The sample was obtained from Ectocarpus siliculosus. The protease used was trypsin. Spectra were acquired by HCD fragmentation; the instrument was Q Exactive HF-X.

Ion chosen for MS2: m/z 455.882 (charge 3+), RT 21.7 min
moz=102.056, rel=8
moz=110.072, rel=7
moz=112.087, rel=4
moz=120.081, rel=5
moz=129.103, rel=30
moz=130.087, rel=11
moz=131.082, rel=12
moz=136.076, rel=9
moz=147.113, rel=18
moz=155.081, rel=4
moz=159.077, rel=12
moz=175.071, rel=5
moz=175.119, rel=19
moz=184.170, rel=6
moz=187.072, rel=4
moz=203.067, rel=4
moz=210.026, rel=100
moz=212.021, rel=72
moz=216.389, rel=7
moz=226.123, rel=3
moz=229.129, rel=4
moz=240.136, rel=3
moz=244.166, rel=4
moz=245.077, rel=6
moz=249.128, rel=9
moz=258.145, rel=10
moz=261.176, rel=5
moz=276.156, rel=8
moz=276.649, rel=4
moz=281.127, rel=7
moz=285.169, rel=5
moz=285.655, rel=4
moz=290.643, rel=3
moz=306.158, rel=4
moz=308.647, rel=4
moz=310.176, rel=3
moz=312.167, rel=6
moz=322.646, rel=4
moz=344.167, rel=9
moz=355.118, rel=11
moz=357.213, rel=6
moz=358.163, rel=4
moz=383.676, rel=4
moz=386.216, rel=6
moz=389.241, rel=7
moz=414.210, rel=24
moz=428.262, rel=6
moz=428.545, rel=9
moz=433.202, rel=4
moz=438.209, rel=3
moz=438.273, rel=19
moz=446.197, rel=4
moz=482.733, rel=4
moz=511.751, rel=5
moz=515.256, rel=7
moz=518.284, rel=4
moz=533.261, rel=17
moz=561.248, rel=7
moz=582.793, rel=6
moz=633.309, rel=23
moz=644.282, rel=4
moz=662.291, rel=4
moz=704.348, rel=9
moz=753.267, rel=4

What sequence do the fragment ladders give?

From precursor m/z 455.882 and charge 3+, the neutral mass comes to 1364.624 Da.

y series, read from the C-terminus, starting from water plus a proton (19.018):
y1 147.113: +128.095 = K
y2 276.156: +129.043 = E
y3 389.241: +113.085 = L/I
y4 518.284: +129.043 = E
y5 633.309: +115.025 = D
y6 704.348: +71.039 = A
Last y ion to MH+: 661.28 = an unassigned stretch

b ions, from the N-terminus, starting at a proton (1.007):
b(n) 285.169: +284.162 = a mass that would fit Q + R
b(n) 414.210: +129.041 = E
b(n) 561.248: +147.038 = M(+15.99)
b(n) 662.291: +101.043 = T

What the steps support is <gap 284.162>EM[+15.9949]TADELEK; they leave the rest open. Any L could be I.

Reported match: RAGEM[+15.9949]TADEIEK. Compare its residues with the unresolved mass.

RAG weighs 284.160, for the gap of 284.162.
Its calculated mass is 1364.624 Da, and the precursor gives 1364.624.

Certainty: 0.99
Matched peaks: 147.113 -> y1 +K; 276.156 -> y2 +E; 389.241 -> y3 +I; 518.284 -> y4 +E; 633.309 -> y5 +D; 704.348 -> y6 +A; 285.169 -> b3 +RAG; 414.210 -> b4 +E; 561.248 -> b5 +M[+15.9949]; 281.127 -> b5++; 662.291 -> b6 +T; 129.103 -> y1-H2O; 130.087 -> y1-NH3; 258.145 -> y2-H2O; 308.647 -> y5-NH3++; 344.167 -> y6-NH3++; 644.282 -> b6-H2O; 322.646 -> b6-H2O++; 358.163 -> b7-H2O++; 386.216 -> a4; 102.056 -> immonium E; 112.087 -> immonium R-NH3